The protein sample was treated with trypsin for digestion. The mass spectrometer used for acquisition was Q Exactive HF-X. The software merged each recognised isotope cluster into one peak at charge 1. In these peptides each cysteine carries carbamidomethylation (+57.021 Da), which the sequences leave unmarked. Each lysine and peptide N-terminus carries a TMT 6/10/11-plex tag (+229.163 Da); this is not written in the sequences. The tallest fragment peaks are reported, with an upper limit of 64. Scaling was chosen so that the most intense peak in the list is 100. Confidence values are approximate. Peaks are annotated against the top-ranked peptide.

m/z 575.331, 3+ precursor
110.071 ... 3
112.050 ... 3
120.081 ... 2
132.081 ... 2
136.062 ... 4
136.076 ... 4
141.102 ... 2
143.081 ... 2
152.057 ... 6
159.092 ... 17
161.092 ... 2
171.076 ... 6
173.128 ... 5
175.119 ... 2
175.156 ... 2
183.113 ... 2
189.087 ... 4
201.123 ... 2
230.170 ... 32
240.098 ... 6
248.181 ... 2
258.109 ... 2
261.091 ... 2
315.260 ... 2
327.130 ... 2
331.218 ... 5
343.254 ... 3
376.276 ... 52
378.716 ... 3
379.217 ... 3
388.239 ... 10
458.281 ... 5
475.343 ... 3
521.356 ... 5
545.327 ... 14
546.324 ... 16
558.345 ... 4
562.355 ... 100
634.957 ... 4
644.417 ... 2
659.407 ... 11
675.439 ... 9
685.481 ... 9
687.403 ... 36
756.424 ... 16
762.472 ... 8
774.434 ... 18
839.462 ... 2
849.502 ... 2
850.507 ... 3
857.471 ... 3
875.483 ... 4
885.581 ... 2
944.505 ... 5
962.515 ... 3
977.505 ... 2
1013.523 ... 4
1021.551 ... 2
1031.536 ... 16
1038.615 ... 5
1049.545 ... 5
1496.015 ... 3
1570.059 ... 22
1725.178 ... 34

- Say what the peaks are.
  159.092	W immonium
161.092	int ST-CO
171.076	int ST-H2O
173.128	int IS-CO
183.113	int IS-H2O
189.087	int ST
201.123	int IS
230.170	cleaved tag
331.218	b1
376.276	y1
388.239	b2
545.327	y2-NH3
546.324	a3
562.355	y2
659.407	a4
675.439	y3
687.403	b4
756.424	b5-H2O
762.472	y4
774.434	b5
849.502	y5
857.471	b6-H2O
875.483	b6
944.505	b7-H2O
962.515	b7
1021.551	a8
1031.536	b8-H2O
1049.545	b8

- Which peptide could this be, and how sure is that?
  1. TGWISTSSIWK, near certain

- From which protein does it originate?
  Isoleucine--tRNA ligase, mitochondrial (IARS2, Q9NSE4), residues 861 to 871.